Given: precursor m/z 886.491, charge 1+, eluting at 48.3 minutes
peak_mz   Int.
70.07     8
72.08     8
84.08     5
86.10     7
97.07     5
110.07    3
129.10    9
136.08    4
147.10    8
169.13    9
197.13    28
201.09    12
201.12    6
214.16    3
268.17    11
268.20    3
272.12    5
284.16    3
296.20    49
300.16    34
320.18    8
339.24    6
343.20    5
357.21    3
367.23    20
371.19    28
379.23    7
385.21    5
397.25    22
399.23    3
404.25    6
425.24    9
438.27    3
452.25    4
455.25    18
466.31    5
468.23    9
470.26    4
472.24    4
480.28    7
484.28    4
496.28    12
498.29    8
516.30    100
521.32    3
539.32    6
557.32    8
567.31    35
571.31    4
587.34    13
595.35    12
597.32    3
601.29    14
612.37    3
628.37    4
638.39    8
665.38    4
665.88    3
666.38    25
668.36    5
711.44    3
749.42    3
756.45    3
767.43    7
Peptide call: AEVAPVVTT
Probability: 99%
Intensity explained: 66% | Bond coverage: 6 of 8 | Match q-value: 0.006 | Protein: Pyrroline-5-carboxylate reductase 3 (PYCR3, Q53H96) | Location: 86-94 | Observed mass: 885.484 Da | Stretches of unproven order: A1-E2, P5-V6
Peak identities: 70.07 imm. P, 72.08 imm. V, 169.13 PV-CO internal, 197.13 PV internal, 201.09 b2, 201.12 VT internal, 268.17 VAP internal, 296.20 PVV internal, 300.16 b3, 320.18 y3, 343.20 a4, 367.23 VAPV internal, 371.19 b4, 397.25 PVVT internal, 498.29 y5-H2O, 516.30 y5, 539.32 a6, 567.31 b6, 587.34 y6, 638.39 a7, 666.38 b7, 749.42 b8-H2O, 767.43 b8

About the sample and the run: Taxonomy: Homo sapiens. The sample: strain: HMy2.C1R transfected with HLA-B*40:02; material: B lymphoblastoid cells; extract: HLA class I-bound peptides (W6/32 immunoaffinity, acid elution). These peptides were analyzed without prior protease digestion. Setup: Q Exactive, HCD.